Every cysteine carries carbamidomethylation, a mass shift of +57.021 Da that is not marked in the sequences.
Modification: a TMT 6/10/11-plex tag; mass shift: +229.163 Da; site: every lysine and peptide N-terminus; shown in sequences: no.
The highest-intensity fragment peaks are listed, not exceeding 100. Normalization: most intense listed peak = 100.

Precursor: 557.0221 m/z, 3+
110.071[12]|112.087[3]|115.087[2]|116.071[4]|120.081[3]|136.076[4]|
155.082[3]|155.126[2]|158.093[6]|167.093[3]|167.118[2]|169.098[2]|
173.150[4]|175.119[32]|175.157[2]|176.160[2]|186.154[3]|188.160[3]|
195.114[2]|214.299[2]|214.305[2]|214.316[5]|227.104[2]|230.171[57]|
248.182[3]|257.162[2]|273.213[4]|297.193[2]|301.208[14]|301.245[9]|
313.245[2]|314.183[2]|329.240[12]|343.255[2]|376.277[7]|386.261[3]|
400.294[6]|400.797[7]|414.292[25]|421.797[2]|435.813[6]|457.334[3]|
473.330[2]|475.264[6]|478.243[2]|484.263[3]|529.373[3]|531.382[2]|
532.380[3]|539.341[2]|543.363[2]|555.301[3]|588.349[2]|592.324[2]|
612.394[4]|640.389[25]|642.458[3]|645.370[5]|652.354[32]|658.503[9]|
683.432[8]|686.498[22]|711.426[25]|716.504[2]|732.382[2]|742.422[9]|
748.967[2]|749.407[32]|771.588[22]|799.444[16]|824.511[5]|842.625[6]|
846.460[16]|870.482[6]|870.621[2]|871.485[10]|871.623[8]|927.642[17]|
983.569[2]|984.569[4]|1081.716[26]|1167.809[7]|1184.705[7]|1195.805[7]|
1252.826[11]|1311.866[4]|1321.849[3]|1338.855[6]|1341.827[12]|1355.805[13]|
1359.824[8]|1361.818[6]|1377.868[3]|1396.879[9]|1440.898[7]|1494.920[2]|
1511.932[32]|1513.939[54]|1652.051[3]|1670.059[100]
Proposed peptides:
  VKIAGPGLGSGVR - confident
Mods: only the fixed ones
Molecular formula: C69[13C]8H135N19[15N]2O19
Precursor mass error: -0.4 ppm
Protein's organism: Homo sapiens
Measured neutral mass: 1668.044 Da
Peak labels: {"R-NH3 immonium": 112.087, "y1-NH3": 158.093, "y1": 175.119, "cleaved tag": 230.171, "y2-NH3": 257.162, "a1": 301.245, "y3-NH3": 314.183, "b1": 329.240, "b3(2+)": 400.294, "b4(2+)": 435.813, "y5": 475.264, "y6": 588.349, "y7": 645.370, "a2": 658.503, "b2": 686.498, "y8": 742.422, "a3": 771.588, "y9": 799.444, "a4": 842.625, "y10": 870.482, "b4": 870.621, "b5": 927.642, "y11": 983.569, "b7": 1081.716, "b10": 1338.855, "b11-H2O": 1377.868}

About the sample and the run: Organism(s): Homo sapiens. Conditions of this sample: strain: iPSC line with NKX2-1 GFP and SFTPC tdTomato reporters; material: iPSC-derived alveolar epithelial type 2 cells; genotype: doxycycline-inducible KRAS G12D in AAVS1; extract: whole proteome; tmt mix: doxycycline vs vehicle. The digesting enzyme was trypsin. Acquisition was done on Q Exactive HF-X. Fragments with a clear isotope pattern were recalculated as singly charged ions.